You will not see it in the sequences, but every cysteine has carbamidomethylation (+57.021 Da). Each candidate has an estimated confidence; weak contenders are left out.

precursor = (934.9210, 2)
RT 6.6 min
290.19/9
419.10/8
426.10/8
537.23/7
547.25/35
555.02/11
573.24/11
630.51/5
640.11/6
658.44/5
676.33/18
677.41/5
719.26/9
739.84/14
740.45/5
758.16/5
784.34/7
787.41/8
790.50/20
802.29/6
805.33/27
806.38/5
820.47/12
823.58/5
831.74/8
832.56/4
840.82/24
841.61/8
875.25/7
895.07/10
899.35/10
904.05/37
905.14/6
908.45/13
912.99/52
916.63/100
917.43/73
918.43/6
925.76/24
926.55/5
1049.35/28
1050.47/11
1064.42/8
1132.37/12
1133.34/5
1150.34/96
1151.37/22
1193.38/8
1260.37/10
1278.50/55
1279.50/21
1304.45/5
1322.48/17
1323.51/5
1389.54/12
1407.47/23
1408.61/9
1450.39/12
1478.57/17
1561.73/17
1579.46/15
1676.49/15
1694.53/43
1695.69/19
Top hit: TSTTAEKTDEEEKEDR, 99%
Modifications: none
Formula: C73H121N21O36
Explained intensity: 65%
Cleavages seen: 11 of 15
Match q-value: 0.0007
Protein: ATP-dependent RNA helicase DDX19A (DDX19A, Q9NUU7)
Protein positions: 40-55
Measured neutral mass: 1867.827 Da
Annotated peaks:
290.19: y2 or b3
419.10: y3
547.25: y4
573.24: b6-18
640.11: y10(2+)
676.33: y5
677.41: y5 iso1
719.26: b7
739.84: y12(2+)
787.41: y6-18
790.50: y13(2+) or b14(2+)
802.29: b8-18
805.33: y6
806.38: y6 iso1
820.47: b8
831.74: y14-18(2+)
840.82: y14(2+)
875.25: y15-18(2+)
925.76: parent-18(2+)
1049.35: y8
1050.47: y8 iso1
1064.42: b10
1132.37: y9-18
1150.34: y9
1151.37: y9 iso1
1193.38: b11
1278.50: y10
1279.50: y10 iso1
1304.45: b12-18
1322.48: b12
1323.51: b12 iso1
1389.54: y11-18
1407.47: y11
1408.61: y11 iso1
1450.39: b13
1478.57: y12
1561.73: b14-18 or y13-18
1579.46: y13 or b14
1676.49: b15-18
1694.53: b15
1695.69: b15 iso1

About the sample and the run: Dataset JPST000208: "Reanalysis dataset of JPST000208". Source species: Homo sapiens. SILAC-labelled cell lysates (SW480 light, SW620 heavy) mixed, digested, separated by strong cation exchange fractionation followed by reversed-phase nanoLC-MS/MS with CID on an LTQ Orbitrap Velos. Conditions of this sample: material: cultured cells; health: colorectal cancer; mixed cell lines: SW480 (non-metastatic) and SW620 (metastatic). The protease here was trypsin. Acquired on LTQ Orbitrap Velos. Expect fragment mass errors of up to 0.5 m/z.